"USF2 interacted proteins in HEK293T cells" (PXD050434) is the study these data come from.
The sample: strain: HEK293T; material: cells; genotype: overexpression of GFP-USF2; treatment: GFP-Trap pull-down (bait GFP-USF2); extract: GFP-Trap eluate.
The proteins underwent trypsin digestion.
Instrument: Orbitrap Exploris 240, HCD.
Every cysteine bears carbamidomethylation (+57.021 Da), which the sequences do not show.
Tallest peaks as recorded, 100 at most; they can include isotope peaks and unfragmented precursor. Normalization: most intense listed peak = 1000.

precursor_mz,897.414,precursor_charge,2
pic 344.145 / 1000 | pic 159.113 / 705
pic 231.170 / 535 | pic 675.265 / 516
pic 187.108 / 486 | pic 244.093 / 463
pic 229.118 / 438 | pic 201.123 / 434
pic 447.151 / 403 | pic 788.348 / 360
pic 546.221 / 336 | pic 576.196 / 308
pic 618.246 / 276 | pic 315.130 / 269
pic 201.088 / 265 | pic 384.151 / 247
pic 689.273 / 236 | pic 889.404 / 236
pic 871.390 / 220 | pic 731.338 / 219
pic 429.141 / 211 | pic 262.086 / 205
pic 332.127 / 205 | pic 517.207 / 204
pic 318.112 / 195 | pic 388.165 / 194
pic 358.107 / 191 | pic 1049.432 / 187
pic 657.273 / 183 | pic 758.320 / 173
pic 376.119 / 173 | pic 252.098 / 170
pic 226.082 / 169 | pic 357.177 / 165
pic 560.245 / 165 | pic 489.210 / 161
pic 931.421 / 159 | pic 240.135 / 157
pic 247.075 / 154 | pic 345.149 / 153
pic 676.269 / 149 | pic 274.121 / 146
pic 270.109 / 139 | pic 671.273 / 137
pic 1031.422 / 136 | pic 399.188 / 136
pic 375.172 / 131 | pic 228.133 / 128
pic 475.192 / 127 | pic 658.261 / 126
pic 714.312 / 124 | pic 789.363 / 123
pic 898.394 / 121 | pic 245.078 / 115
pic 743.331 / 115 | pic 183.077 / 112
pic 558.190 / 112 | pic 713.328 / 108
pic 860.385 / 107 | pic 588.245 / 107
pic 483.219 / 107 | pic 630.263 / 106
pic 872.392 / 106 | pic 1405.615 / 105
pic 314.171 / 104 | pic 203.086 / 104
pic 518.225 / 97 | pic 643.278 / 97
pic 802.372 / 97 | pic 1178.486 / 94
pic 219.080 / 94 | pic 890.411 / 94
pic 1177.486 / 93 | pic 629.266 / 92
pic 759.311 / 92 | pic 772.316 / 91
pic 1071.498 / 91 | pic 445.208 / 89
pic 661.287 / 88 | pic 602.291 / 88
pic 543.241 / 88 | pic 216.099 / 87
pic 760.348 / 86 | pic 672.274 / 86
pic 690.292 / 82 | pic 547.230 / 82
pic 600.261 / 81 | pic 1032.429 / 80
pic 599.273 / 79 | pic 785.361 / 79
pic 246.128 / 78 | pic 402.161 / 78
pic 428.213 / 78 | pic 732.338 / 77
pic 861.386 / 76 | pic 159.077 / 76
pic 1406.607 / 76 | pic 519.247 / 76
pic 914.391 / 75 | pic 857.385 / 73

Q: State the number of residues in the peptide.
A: 16 residues in total.

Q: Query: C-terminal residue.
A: L/I, that is, leucine or isoleucine.

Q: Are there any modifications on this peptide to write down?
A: No, nothing to report.

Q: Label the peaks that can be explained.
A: y2 +VL = 231.170, b2 +VE = 229.118, b3 +D = 344.145, b4 +M = 475.192, b5 +A = 546.221, b6 +E = 675.265, b7 +L = 788.348, b8 +T = 889.404, b9 +C = 1049.432, b12 +LNE = 1405.615, b8-H2O = 871.390, b9-H2O = 1031.422, a2 = 201.123, a5 = 518.225, int AEL = 314.171, int NEA = 315.130, int DMA = 318.112, int MAE = 332.127, int LNE = 357.177, int EDM-H2O = 358.107, int LTC = 375.172, int EDM = 376.119, int CLN = 388.165, int NEAS = 402.161, int LNEA = 428.213, int EDMA = 447.151, int TCLN = 489.210, int CLNE = 517.207, b3 iso1 = 345.149, b5 iso1 = 547.230, b6 iso1 = 676.269, b8-H2O iso1 = 872.392, b8 iso1 = 890.411, b9-H2O iso1 = 1032.429, b12 iso1 = 1406.607

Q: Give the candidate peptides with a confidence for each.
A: VEDMAELTCLNEASVL
Confidence in the match: firm, 99%

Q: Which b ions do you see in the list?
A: b2, b3, b4, b5, b6, b7, b8, b9 and b12.

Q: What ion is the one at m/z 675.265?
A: That's b6 at m/z 675.265, in other words the first 6 residues (VEDMAE), charge 1+.